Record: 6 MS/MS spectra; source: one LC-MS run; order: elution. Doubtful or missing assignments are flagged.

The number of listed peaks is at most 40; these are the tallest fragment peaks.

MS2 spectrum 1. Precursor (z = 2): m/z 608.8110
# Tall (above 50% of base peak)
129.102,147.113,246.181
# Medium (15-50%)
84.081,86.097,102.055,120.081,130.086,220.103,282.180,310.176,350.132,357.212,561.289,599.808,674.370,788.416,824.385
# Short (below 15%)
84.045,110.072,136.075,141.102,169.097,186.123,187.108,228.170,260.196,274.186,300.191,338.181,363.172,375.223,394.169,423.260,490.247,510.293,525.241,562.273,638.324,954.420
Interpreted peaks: 147.113: y1, 246.181: y2, 129.102: y1-H2O, 599.808: p-H2O++, 130.086: y1-NH3, 84.081: immonium K-NH3, 86.097: immonium L/I, 788.416: y7, 561.289: y5, 674.370: y6, 357.212: y3-H2O, 102.055: immonium E, 824.385: b7-H2O, 490.247: y4, 638.324: b5-H2O, 525.241: b4-H2O, 375.223: y3, 84.045: immonium E-H2O, 228.170: y2-H2O, 954.420: b8-NH3
Interpretation: (+57.02)-ENKNLADEVK
P(correct): 0.35
Other candidates: ENK(+57.02)NLADEVK (confidence 0.35)
These differ only in where the modification sits.

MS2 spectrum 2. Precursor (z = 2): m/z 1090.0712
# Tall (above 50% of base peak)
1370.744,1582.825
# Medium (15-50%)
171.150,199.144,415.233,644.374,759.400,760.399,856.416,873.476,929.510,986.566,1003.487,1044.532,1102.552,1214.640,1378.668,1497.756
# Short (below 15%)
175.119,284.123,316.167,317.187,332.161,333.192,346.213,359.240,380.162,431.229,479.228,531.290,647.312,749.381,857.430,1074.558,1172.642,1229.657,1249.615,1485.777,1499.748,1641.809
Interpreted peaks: 1582.825: y14, 1370.744: y12, 199.144: b2, 873.476: y8, 171.150: a2, 760.399: y7, 415.233: b4-H2O, 986.566: y9, 647.312: y6, 1172.642: y10, 346.213: b3, 333.192: y3, 175.119: y1, 1485.777: y13
Interpretation: VVFSYPDPTWLLLNAEGTR via the M+1 peak
P(correct): 0.99

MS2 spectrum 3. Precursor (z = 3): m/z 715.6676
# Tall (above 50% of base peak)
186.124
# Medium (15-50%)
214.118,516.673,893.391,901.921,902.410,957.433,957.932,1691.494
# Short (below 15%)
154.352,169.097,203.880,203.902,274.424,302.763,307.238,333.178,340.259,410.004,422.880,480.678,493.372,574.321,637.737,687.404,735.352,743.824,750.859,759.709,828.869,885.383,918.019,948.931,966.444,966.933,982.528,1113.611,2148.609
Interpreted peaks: 186.124: a2, 901.921: y17++, 957.932: y18-NH3++, 214.118: b2, 957.433: y18-H2O++, 966.444: y18++, 333.178: y3, 687.404: y7, 574.321: y6, 750.859: y14++
Interpretation: NVEGMNYADIEIALAGLADK + a calcium ion in place of two protons (+37.947 Da) (site open)
P(correct): 0.40

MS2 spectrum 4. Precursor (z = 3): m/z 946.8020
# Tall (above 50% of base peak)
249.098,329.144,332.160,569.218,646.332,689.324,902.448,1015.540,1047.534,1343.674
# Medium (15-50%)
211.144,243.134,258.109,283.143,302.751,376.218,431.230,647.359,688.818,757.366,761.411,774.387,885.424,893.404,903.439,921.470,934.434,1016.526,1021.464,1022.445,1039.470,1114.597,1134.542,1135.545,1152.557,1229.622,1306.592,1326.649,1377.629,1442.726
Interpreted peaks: 1015.540: y9, 1343.674: y12, 689.324: b13-NH3++, 249.098: b2-NH3, 902.448: y8, 646.332: y6, 329.144: int. VND, 885.424: y8-NH3, 1022.445: b9-NH3, 757.366: y7-NH3, 1229.622: y11, 893.404: b8-NH3, 1039.470: b9, 774.387: y7, 688.818: b13-H2O++, 1135.545: b10-NH3, 1377.629: b13-NH3, 1114.597: y10, 1306.592: b12-NH3, 1134.542: b10-H2O, 1152.557: b10, 1326.649: y12-NH3, 1442.726: y13, 1021.464: b9-H2O, 243.134: int. EI
Interpretation: QHLDSLTDEIGNAVNDVLQQSGAFHK via the M+2 peak
P(correct): 0.85

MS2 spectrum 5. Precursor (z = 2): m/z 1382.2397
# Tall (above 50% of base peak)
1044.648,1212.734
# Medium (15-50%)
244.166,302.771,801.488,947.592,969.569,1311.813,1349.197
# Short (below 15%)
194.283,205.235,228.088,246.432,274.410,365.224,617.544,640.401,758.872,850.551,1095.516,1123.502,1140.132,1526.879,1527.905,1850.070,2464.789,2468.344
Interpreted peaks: 1044.648: y10, 1212.734: y12, 244.166: y2, 1311.813: y13, 947.592: y9, 640.401: y6, 1123.502: b9, 1526.879: y15, 850.551: y8, 1095.516: a9
Interpretation: GLDFLDEWFLSQVPAPPPLPSLVPK via the M+1 peak
P(correct): 0.85

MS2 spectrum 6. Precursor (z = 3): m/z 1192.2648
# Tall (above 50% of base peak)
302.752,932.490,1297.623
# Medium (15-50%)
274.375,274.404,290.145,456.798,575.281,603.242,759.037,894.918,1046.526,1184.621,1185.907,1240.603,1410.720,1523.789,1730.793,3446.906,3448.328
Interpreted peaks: 1297.623: y12, 932.490: y8, 1410.720: y13, 1240.603: y11, 290.145: y2, 1523.789: y14, 1046.526: y9, 575.281: y5, 1185.907: p-NH3+++
Interpretation: EGVNFSHDMWTVGLITYVLLGGHNPFLGIDDR via the M+2 peak
P(correct): 0.85
Other candidates: EGVN(+0.98)FSHDMWTVGLITYVLLGGHNPFLGIDDR via the M+1 peak (confidence 0.05)
Either deamidation, or the instrument picked a heavier isotope.

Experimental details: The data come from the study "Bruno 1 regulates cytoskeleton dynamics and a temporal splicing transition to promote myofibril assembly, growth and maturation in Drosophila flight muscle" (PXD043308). Source species: Drosophila melanogaster. Sample details: material: flight muscle. Digestion enzyme: trypsin. How were the spectra acquired? On Q Exactive HF, using HCD.